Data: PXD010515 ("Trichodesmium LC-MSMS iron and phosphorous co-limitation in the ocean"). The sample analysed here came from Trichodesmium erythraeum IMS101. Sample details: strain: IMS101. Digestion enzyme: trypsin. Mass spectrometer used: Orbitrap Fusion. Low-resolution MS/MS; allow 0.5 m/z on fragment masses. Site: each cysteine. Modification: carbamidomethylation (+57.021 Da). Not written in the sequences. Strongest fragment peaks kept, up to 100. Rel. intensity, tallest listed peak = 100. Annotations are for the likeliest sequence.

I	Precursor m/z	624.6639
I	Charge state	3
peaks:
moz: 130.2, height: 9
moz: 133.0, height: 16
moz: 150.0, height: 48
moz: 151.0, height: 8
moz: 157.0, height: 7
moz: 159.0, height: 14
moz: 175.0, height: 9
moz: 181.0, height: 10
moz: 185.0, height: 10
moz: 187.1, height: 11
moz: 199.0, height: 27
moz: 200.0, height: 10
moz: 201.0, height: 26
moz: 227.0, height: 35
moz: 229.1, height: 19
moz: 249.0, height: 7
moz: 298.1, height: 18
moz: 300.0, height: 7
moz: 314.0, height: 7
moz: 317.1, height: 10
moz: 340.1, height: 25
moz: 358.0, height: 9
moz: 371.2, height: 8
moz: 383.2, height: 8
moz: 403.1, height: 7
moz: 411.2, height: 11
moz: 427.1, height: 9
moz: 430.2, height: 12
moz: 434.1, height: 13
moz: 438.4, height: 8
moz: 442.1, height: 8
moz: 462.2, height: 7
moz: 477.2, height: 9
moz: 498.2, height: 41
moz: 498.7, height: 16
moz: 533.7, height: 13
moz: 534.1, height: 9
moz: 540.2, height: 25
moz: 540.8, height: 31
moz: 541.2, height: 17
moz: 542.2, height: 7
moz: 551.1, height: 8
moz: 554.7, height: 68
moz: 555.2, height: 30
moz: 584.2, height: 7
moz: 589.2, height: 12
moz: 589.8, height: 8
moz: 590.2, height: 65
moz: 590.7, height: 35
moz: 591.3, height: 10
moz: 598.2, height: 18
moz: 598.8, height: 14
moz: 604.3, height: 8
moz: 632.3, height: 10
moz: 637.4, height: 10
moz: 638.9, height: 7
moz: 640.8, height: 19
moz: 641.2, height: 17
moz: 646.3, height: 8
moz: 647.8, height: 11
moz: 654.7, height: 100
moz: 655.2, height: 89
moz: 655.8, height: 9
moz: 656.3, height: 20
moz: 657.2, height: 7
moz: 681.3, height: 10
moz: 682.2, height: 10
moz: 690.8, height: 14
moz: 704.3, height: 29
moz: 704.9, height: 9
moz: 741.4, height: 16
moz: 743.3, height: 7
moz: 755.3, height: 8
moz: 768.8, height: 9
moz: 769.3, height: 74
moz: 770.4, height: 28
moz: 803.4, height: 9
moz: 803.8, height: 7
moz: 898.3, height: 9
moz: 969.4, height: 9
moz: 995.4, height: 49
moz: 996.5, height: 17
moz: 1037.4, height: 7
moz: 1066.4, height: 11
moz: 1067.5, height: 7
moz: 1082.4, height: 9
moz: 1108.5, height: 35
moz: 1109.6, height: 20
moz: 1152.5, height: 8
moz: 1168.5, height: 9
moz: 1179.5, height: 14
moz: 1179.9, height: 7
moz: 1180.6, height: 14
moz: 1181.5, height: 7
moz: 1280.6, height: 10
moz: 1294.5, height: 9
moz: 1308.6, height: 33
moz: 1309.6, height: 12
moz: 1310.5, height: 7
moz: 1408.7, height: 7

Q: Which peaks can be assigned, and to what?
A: 150.0: y1; 249.0: y2; 498.2: b8++; 554.7: b9++; 590.2: b10++; 654.7: b11++; 704.3: b12++; 741.4: a6; 768.8: b13++; 769.3: b6; 770.4: b6 13C; 803.4: b14-H2O++; 995.4: b8; 996.5: b8 13C; 1108.5: b9; 1109.6: b9 13C; 1308.6: b11; 1309.6: b11 13C

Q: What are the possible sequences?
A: KLREEIPEIAEVESVM
Posterior probability: 0.99